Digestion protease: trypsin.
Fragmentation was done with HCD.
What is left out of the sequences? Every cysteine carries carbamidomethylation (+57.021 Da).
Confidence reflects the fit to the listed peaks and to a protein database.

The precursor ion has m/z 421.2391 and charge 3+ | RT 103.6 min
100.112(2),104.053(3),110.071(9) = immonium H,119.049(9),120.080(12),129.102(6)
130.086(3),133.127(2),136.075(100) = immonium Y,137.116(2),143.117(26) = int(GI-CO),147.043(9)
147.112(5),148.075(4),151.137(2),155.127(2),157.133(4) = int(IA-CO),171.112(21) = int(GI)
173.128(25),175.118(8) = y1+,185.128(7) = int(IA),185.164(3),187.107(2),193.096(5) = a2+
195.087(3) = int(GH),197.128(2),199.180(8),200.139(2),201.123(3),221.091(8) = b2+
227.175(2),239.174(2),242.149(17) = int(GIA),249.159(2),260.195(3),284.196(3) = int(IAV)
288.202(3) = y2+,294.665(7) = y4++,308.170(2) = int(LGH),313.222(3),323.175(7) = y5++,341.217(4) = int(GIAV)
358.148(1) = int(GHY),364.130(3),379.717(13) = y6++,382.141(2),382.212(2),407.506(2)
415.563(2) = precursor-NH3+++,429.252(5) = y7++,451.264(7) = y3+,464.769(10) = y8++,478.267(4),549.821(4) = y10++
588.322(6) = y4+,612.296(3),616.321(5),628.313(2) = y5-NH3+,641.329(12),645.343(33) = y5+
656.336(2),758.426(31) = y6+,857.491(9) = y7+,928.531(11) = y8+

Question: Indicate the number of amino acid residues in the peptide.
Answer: It contains 11 residues.

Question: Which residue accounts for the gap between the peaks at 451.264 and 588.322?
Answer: The gap comes to 137.058. The residue that fits is histidine (H), residue mass 137.059.

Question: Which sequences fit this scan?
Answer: YGIAVLGHYLR
ID confidence: 0.99

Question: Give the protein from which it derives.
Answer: Integrin alpha-10 (ITGA10, O75578), residues 300 to 310.

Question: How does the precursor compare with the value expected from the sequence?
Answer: The m/z should be 421.2399 in theory, so the error is -1.9 ppm.

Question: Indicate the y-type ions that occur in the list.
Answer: y1, y2, y3, y4, y5, y6, y7, y8 and y10.